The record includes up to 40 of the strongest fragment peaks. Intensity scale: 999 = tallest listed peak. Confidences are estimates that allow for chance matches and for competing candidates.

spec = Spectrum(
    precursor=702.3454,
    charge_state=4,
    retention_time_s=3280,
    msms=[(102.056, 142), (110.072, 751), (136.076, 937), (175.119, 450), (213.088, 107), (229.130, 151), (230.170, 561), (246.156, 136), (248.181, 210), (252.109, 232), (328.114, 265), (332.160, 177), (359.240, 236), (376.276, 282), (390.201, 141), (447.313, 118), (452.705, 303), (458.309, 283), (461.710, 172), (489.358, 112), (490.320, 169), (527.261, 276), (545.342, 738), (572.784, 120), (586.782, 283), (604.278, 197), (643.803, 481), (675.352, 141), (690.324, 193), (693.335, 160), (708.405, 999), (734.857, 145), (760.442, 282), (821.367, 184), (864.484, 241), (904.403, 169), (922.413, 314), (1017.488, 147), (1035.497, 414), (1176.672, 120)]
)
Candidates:
1) [+229.1629]-C[+57.0215]HYMTIHNVTPDDEGVYSVIAR, 99%
Molecular formula: C119[13C]4H189N32[15N]O38S2
Precursor error: +3.8 ppm
Explained intensity: 81%
Bonds covered: 15 of 21
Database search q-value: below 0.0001
Source protein: Titin (Ttn, A2ASS6)
Protein positions: 9775-9796
Taxon: Mus musculus
Precursor neutral mass: 2805.352 Da
Order not fixed by the main ion series: T10-V16
Fragment ions: y(6) (708.405) | imm Y (136.076) | imm H (110.072) | y(5) (545.342) | intact tag (230.170) | b(8)²⁺ (643.803) | y(1) (175.119) | b(6) (1035.497) | b(5) (922.413) | b(5)-H2O²⁺ (452.705) | y(4) (458.309) | b(7)²⁺ (586.782) | b(2) (527.261) | PDD internal (328.114) | y(3) (359.240) | HN internal (252.109) | b(3) (690.324) | b(4) (821.367) | b(5)²⁺ (461.710) | b(5)-H2O (904.403) | b(9)²⁺ (693.335) | y(2)-NH3 (229.130) | b(6)-H2O (1017.488) | b(10)-H2O²⁺ (734.857) | imm E (102.056) | b(1) (390.201) | y(2) (246.156) | PD internal (213.088)

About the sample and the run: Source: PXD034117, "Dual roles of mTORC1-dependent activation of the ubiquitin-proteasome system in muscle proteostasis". Source organism: Mus musculus. Sample conditions: material: skeletal muscle. The proteins underwent trypsin digestion. Mass spectrometer used: Q Exactive HF.